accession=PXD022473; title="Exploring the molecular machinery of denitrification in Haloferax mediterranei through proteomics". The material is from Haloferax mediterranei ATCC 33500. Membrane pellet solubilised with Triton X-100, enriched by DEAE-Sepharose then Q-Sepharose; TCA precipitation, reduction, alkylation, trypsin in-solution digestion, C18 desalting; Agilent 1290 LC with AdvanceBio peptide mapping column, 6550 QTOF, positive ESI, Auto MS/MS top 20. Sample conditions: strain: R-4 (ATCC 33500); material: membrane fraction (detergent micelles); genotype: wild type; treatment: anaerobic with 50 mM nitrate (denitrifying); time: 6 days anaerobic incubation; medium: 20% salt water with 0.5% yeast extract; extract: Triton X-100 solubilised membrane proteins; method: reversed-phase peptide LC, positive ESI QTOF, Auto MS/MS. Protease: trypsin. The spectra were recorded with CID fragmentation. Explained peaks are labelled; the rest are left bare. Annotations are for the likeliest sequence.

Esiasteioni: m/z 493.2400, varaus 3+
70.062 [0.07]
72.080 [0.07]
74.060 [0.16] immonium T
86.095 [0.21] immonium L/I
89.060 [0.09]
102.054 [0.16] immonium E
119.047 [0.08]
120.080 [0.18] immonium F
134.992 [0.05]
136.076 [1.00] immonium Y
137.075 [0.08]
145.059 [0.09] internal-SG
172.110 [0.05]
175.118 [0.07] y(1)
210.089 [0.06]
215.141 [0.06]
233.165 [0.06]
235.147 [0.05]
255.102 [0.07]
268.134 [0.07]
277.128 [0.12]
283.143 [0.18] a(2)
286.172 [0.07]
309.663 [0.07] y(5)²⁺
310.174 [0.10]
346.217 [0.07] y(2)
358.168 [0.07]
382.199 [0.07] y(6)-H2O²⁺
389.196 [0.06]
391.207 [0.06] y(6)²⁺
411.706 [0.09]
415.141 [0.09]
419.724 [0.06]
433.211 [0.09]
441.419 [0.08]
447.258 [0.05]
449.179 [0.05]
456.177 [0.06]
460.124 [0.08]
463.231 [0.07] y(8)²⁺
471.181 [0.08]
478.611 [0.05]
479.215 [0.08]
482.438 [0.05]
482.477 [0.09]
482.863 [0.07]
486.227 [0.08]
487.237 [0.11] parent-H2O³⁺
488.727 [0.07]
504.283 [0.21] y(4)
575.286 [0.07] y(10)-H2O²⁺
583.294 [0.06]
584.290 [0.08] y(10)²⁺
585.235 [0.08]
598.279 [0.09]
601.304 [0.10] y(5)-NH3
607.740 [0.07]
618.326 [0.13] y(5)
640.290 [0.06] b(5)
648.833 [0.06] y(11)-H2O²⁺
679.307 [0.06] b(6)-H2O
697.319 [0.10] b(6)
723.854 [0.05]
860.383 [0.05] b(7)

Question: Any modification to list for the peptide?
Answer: The answer is yes: carbamylation on K11.

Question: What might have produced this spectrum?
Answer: YFLESGYNGTK(+43.01)R (prob. 90%)

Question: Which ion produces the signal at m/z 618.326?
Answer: The ion y(5) gives the peak at m/z 618.326; it corresponds to the last 5 residues (NGTKR), charge 1+.

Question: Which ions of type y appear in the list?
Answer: y1, y2, y4, y5, y6, y8 and y10.

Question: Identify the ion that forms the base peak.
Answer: The peak at m/z 136.076 belongs to immonium Y, i.e. the immonium ion of tyrosine.

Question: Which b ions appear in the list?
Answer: b5, b6 and b7.